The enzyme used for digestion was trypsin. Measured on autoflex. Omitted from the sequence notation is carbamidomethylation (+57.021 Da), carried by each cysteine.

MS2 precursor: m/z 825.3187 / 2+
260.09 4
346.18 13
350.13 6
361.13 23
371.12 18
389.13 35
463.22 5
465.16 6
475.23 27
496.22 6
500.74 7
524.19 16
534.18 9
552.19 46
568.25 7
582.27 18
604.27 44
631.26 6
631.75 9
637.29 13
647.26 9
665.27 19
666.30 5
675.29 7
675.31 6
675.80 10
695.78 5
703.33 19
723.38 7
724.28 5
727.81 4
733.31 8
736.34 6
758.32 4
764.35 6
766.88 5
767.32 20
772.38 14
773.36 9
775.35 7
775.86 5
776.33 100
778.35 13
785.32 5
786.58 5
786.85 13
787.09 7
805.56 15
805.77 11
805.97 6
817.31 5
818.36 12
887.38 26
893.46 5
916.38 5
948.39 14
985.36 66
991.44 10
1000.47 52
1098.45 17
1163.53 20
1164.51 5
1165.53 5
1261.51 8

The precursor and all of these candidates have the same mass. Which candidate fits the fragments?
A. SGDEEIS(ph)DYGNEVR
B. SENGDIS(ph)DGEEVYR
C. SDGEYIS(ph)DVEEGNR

Candidate C, SDGEYIS(ph)DVEEGNR. Count the b and y ions that match: 5 for A, 1 for B and 15 for C.

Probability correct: 99%
What each peak is:
precursor-H3PO4(2+): 776.33
y8: 985.36
y9-H3PO4: 1000.47
b5: 552.19
y5: 604.27
b4: 389.13
y4: 475.23
y8-H3PO4: 887.38
a4: 361.13
y10-H3PO4: 1163.53
y6: 703.33
b6: 665.27
b4-H2O: 371.12
y10-H3PO4(2+): 582.27
y9: 1098.45
b9-H3PO4: 948.39
y3: 346.18
y7: 818.36
b5-H2O: 534.18
b6-H2O: 647.26
y10: 1261.51
y9-H3PO4(2+): 500.74
y12-H3PO4(2+): 675.31
DGEY internal: 465.16
GEY internal: 350.13
y10(2+): 631.26
y11(2+): 695.78
GEYI internal: 463.22
y12(2+): 724.28
b3: 260.09